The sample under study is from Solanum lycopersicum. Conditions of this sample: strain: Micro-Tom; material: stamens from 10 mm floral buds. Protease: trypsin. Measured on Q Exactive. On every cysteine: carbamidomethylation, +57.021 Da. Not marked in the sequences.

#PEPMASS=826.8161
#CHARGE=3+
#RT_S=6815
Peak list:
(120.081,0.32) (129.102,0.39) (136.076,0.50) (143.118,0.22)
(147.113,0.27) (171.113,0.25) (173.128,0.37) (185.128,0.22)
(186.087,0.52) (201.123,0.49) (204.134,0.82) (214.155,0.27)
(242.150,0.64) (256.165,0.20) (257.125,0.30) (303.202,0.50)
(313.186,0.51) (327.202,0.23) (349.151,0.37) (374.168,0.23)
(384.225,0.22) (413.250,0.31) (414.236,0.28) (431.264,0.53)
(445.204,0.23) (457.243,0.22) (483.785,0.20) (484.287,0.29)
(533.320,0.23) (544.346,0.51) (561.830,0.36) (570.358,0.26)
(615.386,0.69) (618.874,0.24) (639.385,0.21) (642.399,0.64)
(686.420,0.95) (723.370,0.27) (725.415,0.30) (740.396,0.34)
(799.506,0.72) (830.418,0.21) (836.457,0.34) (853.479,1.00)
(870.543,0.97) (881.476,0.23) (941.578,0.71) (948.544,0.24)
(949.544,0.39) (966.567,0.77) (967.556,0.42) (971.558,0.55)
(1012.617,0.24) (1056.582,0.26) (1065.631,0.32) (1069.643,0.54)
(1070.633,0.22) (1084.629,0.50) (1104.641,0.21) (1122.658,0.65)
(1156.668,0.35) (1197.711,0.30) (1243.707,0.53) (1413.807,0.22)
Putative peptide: QLALQEGLLVGISSGAAALAAIQVGK, almost certain, 99%
Elemental formula: C110H192N30O34; Calculated monoisotopic mass: 2477.4217 Da; Intensity explained: 69%; Bond coverage: 21 of 25; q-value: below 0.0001; Protein: Cysteine synthase (LOC101254617, A0A3Q7HLK8); Residues: 321-346; Precursor neutral mass: 2477.426 Da; Order taken from the database: Q1-L2, L4-G7
Peak annotations: 147.113: y1, 204.134: y2, 303.202: y3, 431.264: y4, 544.346: y5, 615.386: y6, 686.420: y7, 799.506: y8, 870.543: y9, 941.578: y10, 1012.617: y11, 1069.643: y12, 1156.668: y13, 1243.707: y14, 1413.807: y16, 242.150: b2, 313.186: b3, 740.396: b7, 853.479: b8, 966.567: b9, 1065.631: b10, 1122.658: b11, 129.102: y1-H2O, 413.250: y4-H2O, 414.236: y4-NH3, 723.370: b7-NH3, 836.457: b8-NH3, 948.544: b9-H2O, 949.544: b9-NH3, 1104.641: b11-H2O, 214.155: a2, 143.118: int. GL-CO, 171.113: int. GL, 173.128: int. IS-CO, 185.128: int. LA, 201.123: int. IS, 256.165: int. AAL, 327.202: int. AAAL, 384.225: int. AAIQ